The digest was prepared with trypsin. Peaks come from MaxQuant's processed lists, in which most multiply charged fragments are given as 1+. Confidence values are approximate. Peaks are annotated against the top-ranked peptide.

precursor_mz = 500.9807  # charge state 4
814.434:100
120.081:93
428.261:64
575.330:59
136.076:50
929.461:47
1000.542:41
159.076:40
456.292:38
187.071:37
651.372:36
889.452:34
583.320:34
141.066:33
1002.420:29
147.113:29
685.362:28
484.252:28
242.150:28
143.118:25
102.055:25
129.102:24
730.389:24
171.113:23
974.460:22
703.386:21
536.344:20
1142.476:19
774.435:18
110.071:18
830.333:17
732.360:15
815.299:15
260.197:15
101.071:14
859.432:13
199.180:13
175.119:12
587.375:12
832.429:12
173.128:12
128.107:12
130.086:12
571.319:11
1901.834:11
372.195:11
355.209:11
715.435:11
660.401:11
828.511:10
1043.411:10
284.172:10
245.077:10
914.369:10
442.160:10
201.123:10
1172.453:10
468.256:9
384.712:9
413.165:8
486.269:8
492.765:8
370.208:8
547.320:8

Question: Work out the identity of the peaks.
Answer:
y1 +K 147.11
y2 +H 284.17
y3 +A 355.21
y4 +E 484.25
y5 +V 583.32
y6 +F 730.39
y7 +E 859.43
y8 +D 974.46
y17 1901.83
b2 +VA 171.11
b9 914.37
b11 +LD 1142.48
y1-H2O 129.10
y1-NH3 130.09
a2 143.12
imm E 102.06
imm H 110.07
imm F 120.08

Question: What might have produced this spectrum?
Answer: VAM(ox)GHEGESLDEFVEAHK (confidence 0.99)

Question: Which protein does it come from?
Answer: Cell division cycle 5-like protein (LOC104244587, A0A1U7YGI3, Nicotiana sylvestris), residues 639 to 656 (shared; other genes: 2).

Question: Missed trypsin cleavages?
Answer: There are none.

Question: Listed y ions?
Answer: y1, y2, y3, y4, y5, y6, y7, y8 and y17.